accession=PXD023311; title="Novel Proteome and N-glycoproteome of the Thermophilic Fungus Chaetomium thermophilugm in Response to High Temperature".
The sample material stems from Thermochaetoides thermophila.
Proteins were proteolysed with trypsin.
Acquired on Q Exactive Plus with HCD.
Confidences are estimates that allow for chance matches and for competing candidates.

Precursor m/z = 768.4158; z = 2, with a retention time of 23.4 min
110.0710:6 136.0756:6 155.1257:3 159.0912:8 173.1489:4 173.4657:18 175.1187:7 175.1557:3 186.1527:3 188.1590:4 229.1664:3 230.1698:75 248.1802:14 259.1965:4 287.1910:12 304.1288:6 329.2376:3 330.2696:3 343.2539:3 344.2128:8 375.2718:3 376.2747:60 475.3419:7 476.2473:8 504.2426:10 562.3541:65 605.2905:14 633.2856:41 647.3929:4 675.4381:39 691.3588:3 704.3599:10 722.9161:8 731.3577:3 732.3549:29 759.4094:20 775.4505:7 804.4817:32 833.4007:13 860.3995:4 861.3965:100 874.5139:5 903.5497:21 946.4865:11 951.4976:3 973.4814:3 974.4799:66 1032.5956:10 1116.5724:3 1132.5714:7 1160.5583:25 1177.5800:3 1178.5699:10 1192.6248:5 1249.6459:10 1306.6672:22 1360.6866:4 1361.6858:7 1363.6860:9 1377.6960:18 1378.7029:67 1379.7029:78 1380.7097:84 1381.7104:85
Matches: {"[TMT6plex]-GGC[Carbamidomethyl]EVEIWK[TMT6plex]": "secure, 99%"}
Molecular formula: C63[13C]8H112N14[15N]2O19S; Calculated mass: 1534.8219 Da; Precursor error: -3.2 ppm; Matched intensity: 57%; Protein match: Acyl-CoA desaturase (CTHT_0029500, G0S862); Location: 431-439; Precursor neutral mass: 1534.817 Da
Interpreted peaks:
- immonium W, 159.0912
- whole tag, 230.1698
- a1, 259.1965
- b1, 287.1910
- b2, 344.2128
- y1, 376.2747
- a3, 476.2473
- b3, 504.2426
- y2, 562.3541
- a4, 605.2905
- b4, 633.2856
- y3, 675.4381
- a5, 704.3599
- b5, 732.3549
- precursor-H2O 2+, 759.4094
- y4, 804.4817
- a6, 833.4007
- b6, 861.3965
- y5, 903.5497
- a7, 946.4865
- b7, 974.4799
- y6, 1032.5956
- a8, 1132.5714
- b8, 1160.5583
- y7, 1192.6248
- y8, 1249.6459